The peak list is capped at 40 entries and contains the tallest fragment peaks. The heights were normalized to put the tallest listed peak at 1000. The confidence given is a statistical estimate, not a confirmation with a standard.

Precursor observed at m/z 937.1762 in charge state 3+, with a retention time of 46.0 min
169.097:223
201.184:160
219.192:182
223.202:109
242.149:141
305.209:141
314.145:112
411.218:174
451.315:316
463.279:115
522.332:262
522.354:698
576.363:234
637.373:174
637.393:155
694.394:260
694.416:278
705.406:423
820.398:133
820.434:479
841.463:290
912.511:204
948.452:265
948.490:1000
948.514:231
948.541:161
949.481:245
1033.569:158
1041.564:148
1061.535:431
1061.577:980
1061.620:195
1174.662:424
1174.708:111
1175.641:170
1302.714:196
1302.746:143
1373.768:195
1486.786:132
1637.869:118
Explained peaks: 948.490 = b6+, 1061.577 = b7+, 522.354 = y2+, 820.434 = b5+, 1174.662 = b8+, 705.406 = b4+, 451.315 = y1+, 576.363 = b3+, 169.097 = internal-PA, 1302.714 = b9+, 1373.768 = b10+, 305.209 = tag ion, 242.149 = internal-QI, 1637.869 = b13-H2O+, 463.279 = b2+, 314.145 = internal-QAN
Peptide: [iTRAQ8plex]-GTLEDQIIQANPALEAFGNAK[iTRAQ8plex] isolated at M+1
Confidence: fairly confident, 90%
Modified residues: an iTRAQ 8-plex tag on the N-terminus and an iTRAQ 8-plex tag on K21
Molecular formula: C110[13C]14H202N32[15N]2O39
Order not shown by the fragments: G1-T2, N11-N19

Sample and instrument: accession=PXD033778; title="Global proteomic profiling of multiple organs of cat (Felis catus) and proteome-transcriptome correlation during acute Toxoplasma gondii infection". The material is from Felis catus. Recorded for this sample: time: 7 days post-infection. Digestion enzyme: trypsin. Spectra were acquired on TripleTOF 5600.